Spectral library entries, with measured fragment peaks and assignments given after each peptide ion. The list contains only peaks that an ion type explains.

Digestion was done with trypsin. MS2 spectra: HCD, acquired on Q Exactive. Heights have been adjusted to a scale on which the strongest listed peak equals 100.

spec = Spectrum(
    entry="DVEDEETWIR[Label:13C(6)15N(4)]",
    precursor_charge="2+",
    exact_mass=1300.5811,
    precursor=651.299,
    mz=np.array([102.056, 159.092, 185.128, 187.108, 215.103, 298.213, 484.294, 714.392, 843.415, 958.437, 1087.477]),
    RelativeIntensity=np.array([19, 8, 39, 100, 19, 7, 7, 7, 9, 21, 23]),
    ion=["immonium E", "immonium W", "y1", "a2", "b2", "y2", "y3", "y5", "y6", "y7", "y8"]
)
Confidence in the match: confident